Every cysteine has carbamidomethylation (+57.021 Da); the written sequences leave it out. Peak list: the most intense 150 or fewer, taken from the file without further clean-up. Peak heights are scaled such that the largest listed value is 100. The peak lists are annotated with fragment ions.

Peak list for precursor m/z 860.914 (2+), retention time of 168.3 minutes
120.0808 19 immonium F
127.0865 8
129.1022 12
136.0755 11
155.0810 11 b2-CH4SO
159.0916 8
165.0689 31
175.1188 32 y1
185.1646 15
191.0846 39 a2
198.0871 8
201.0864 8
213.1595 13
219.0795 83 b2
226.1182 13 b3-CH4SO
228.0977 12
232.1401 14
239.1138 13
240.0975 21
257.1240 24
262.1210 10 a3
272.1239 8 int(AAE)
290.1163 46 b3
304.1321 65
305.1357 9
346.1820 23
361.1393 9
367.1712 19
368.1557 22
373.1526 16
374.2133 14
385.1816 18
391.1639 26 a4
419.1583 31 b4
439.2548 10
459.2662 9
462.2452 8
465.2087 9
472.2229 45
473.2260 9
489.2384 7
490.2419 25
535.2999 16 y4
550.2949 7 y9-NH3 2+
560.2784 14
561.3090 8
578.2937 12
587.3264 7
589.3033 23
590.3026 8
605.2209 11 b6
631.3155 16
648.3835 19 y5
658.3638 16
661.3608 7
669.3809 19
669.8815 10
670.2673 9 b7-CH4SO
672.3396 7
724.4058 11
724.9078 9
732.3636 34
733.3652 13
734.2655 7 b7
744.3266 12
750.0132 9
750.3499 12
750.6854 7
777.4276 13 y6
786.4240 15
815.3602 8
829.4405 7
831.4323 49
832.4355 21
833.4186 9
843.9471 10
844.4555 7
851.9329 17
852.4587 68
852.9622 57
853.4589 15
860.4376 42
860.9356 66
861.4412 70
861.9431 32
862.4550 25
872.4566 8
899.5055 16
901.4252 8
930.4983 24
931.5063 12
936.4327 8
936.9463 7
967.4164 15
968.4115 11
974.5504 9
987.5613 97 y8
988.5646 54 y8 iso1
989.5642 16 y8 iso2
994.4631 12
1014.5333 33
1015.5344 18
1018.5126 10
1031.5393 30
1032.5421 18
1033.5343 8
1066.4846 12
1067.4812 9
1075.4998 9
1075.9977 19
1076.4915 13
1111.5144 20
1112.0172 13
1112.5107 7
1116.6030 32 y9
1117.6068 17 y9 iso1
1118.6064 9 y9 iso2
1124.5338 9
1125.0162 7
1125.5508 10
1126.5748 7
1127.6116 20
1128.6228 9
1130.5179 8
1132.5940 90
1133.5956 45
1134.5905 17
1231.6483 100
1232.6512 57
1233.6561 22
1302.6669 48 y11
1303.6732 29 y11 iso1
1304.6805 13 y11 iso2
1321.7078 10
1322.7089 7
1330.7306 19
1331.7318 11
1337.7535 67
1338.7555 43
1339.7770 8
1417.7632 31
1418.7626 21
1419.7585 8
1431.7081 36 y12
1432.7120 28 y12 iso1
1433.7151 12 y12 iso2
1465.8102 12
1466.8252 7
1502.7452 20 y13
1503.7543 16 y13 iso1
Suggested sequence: M[+15.9949]AAEADEPLELNFVR (99%)
PTMs: oxidation on M1 | Backbone bonds with an ion: 9 of 14 | Neutral mass: 1719.813 Da

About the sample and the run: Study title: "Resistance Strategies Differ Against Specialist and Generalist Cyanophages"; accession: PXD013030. Sample conditions: organism: Synechococcus; treatment: uninfected. Protease: trypsin. Spectra were acquired by HCD fragmentation; the instrument was Q Exactive.